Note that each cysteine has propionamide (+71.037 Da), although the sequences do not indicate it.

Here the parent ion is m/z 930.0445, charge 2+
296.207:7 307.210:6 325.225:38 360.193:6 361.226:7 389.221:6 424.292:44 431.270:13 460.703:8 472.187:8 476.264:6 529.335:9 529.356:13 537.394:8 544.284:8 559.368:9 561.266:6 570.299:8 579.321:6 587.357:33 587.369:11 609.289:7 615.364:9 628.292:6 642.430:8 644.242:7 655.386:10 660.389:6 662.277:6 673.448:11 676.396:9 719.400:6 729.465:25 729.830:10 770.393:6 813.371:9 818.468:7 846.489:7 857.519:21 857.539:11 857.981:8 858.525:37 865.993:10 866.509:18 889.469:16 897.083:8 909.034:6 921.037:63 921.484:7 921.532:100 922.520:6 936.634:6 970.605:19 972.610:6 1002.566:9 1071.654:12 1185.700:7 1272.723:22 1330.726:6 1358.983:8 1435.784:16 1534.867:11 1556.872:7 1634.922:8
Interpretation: KPVVYSNTIQSLAAIVR [firm]
PTMs: none; Chemical formula: C84H143N23O24; Calculated mass: 1858.0676 Da; Mass error: +3.7 ppm; Share of listed intensity explained: 56%; Bond coverage: 11 of 16; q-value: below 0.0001; Taxon: Homo sapiens; Observed mass: 1858.074 Da; Stretches of unproven order: P2-V3, A13-R17
Labelled peaks:
529.356  y5
642.430  y6
729.465  y7
857.519  y8
970.605  y9
1071.654  y10
1185.700  y11
1272.723  y12
1435.784  y13
1534.867  y14
865.993  y16^2+
325.225  b3
424.292  b4
587.357  b5
889.469  b8
1002.566  b9
1330.726  b12
307.210  b3-H2O
921.037  precursor-H2O^2+
921.532  precursor-NH3^2+

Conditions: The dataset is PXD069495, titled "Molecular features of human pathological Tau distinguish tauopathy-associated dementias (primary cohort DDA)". Organism of origin: Homo sapiens. Sample conditions: material: cerebral cortex; clinical group: chronic traumatic encephalopathy; extract: sarkosyl-insoluble fraction. The proteins were cleaved with trypsin. What were the spectra measured on? timsTOF Pro.